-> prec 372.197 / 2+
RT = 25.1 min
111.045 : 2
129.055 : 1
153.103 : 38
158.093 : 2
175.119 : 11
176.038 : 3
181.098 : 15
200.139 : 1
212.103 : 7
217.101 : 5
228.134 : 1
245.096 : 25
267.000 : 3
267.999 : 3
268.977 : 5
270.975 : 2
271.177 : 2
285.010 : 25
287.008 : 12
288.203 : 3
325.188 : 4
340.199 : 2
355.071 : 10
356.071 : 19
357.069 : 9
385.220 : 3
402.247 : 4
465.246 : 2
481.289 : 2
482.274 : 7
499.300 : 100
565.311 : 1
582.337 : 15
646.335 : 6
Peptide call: PM(ox)PNLR (very strong, 99%)
Modified residues: oxidation on M2; Calculated monoisotopic mass: 742.3796 Da
Fragment annotation:
158.093 y1-NH3
175.119 y1
181.098 b2-CH4SO
200.139 NL-CO internal
212.103 PN internal
217.101 a2
228.134 NL internal
245.096 b2
271.177 y2-NH3
288.203 y2
325.188 PNL internal
340.199 precursor-CH4SO++
385.220 y3-NH3
402.247 y3
481.289 y4-H2O
482.274 y4-NH3
499.300 y4
582.337 y5-CH4SO
646.335 y5

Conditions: Sample from Homo sapiens. Protein cleavage by trypsin. Fragmentation used: HCD.